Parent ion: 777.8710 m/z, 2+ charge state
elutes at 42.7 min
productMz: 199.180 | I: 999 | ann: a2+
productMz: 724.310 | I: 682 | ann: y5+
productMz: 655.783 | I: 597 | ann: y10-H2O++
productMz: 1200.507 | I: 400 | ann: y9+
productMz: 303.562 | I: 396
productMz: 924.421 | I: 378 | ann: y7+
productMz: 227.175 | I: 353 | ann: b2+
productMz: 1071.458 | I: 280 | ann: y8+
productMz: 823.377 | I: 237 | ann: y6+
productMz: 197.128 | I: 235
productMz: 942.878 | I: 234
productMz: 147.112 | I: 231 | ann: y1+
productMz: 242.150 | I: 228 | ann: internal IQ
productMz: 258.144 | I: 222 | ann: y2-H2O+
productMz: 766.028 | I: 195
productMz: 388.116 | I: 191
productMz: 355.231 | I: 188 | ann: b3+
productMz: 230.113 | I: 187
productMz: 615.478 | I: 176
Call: LIQEM(+15.99)TVTW(+31.99)EEK 85%
Modified residues: oxidation on M5 and dioxidation on W9
Elemental formula: C67H107N15O25S
Share of listed intensity explained: 75%
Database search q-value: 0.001
From protein: Kinesin family member 13B (KIF13B, A0A3Q1NM85)
Residues: 540-551
Taxon: Bos taurus
Measured neutral mass: 1553.727 Da
Residues whose order the peaks leave open: T8-E11

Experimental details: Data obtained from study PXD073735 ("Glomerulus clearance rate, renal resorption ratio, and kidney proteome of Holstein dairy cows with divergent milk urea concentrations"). Source species: Bos taurus. Recorded for this sample: strain: German Holstein; material: kidney cortex and medulla; medium: total mixed ration, 15% crude protein. The enzyme used for digestion was trypsin. MS/MS acquired on Q Exactive HF.